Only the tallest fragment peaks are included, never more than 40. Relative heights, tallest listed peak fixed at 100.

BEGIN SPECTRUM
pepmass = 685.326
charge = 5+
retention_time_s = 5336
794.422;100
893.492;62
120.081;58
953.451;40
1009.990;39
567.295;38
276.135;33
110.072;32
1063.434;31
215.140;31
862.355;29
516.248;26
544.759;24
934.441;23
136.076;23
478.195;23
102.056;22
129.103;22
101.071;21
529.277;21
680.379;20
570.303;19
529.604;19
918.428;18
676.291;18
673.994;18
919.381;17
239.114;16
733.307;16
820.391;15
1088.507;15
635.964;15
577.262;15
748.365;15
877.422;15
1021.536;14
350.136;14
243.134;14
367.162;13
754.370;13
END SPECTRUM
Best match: SREESSGEGSGVEILANRPYTDGPGGSGQYTHK (fairly high, 90%)
Modifications: none | Molecular formula: C142H220N44O55 | Calculated monoisotopic mass: 3421.5771 Da | Backbone bonds with an ion: 13 of 32 | Protein match: Membrane-associated phosphatidylinositol transfer protein 1 (PITPNM1, O00562) | Protein positions: 29-61 | Observed mass: 3421.594 Da | Residues whose order the peaks leave open: S1-S6, S10-G11, E13-I14, A16-D22, S27-K33
Fragment ions: 101.071 = immonium Q, 102.056 = immonium E, 110.072 = immonium H, 129.103 = y1-H2O, 136.076 = immonium Y, 367.162 = b7(2+), 516.248 = y10(2+), 544.759 = y11(2+), 635.964 = y18(3+), 676.291 = b6, 733.307 = b7, 754.370 = y21(3+), 820.391 = y7, 862.355 = b8, 877.422 = y8, 919.381 = b9, 934.441 = y9, 953.451 = y18(2+), 1009.990 = y19(2+), 1063.434 = b11, 1088.507 = y11

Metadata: Sampled organism(s): Homo sapiens. The sample: material: cultured cells; method: SILAC triplex (light, medium, heavy), Q Exactive HCD DDA; mixed cell types: embryonic stem cells, embryonic stem cell-derived MSC, bone marrow-derived MSC; extract: nuclear protein fraction; fraction: 3. enzyme=trypsin. Fragmentation method: HCD.